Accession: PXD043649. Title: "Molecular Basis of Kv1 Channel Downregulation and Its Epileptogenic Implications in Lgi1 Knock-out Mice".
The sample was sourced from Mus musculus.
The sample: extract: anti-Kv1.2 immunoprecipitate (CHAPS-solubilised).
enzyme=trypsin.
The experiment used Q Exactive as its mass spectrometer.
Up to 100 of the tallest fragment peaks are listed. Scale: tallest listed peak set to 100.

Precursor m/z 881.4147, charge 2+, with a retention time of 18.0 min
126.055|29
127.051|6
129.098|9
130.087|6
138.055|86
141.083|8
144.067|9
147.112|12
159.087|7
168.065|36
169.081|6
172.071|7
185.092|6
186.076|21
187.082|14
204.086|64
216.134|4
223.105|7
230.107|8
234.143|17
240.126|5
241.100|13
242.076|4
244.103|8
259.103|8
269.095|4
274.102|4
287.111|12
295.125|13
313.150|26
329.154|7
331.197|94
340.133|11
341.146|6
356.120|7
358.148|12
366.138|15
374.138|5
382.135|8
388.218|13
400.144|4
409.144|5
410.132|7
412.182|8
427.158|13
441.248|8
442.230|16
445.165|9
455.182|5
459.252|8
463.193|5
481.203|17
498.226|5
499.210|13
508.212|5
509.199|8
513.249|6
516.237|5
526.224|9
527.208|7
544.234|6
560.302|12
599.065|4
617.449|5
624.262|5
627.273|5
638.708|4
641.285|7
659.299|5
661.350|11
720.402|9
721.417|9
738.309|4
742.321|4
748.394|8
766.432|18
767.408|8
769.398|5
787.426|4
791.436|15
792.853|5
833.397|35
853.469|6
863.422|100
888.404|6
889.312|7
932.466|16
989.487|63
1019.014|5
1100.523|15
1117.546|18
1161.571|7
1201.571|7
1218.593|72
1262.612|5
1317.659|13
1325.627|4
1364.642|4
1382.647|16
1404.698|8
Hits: {"ADGNSVTQGVD[Carbamidomethyl]TTQPSK": "90%"}
Formula: C70H116N22O31; Precursor mass error: -1.6 ppm; Matched intensity: 38%; Bonds covered: 13 of 16; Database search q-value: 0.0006; Residues whose order the peaks leave open: A1-N4
Peak assignments:
m/z 130.087: y1-NH3
m/z 147.112: y1
m/z 216.134: y2-H2O
m/z 234.143: y2
m/z 259.103: int GNS
m/z 313.150: int QPS
m/z 331.197: y3
m/z 427.158: b5-H2O
m/z 441.248: y4-H2O
m/z 442.230: y4-NH3
m/z 445.165: b5
m/z 459.252: y4
m/z 516.237: a6
m/z 526.224: b6-H2O
m/z 527.208: b6-NH3
m/z 544.234: b6
m/z 560.302: y5
m/z 627.273: b7-H2O
m/z 661.350: y6
m/z 833.397: y7
m/z 932.466: y8
m/z 989.487: y9
m/z 1100.523: y10-NH3
m/z 1117.546: y10
m/z 1201.571: y11-NH3
m/z 1218.593: y11
m/z 1317.659: y12
m/z 1404.698: y13